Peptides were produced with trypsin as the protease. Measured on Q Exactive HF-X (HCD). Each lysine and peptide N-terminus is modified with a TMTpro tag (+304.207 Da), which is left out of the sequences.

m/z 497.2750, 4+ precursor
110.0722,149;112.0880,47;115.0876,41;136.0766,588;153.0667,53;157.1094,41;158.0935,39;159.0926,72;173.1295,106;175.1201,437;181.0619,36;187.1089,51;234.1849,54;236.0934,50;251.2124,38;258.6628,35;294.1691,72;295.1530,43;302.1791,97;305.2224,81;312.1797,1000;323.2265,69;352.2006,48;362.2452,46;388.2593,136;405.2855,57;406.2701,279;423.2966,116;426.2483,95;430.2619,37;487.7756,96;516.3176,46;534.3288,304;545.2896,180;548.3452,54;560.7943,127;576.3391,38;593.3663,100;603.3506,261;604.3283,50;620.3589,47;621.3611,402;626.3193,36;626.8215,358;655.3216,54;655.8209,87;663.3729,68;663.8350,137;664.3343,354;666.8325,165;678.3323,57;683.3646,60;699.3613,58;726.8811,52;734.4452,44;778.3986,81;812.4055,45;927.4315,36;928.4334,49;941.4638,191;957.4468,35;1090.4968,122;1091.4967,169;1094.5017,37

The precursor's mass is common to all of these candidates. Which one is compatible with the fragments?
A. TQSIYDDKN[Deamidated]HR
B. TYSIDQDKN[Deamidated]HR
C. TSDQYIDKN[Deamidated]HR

A; TQSIYDDKN[Deamidated]HR. The counts of b and y ions that match are 12 for A, 5 for B and 5 for C.

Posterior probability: 99%
Peak labels: y1 (175.12); y2 (312.18); y4++ (430.26); y5++ (487.78); y6++ (545.29); y7++ (626.82); y8++ (683.36); y9++ (726.88); b1 (406.27); b2 (534.33); b3 (621.36); b4 (734.45); y1-H2O (157.11); y1-NH3 (158.09); y2-H2O (294.17); y2-NH3 (295.15); b2-H2O (516.32); b3-H2O (603.35); b3-NH3 (604.33); a3 (593.37); internal DK (548.35); internal DDK (663.37); internal DDKN[Deamidated] (778.40); imm(H) (110.07); imm(R-NH3) (112.09); imm(Y) (136.08)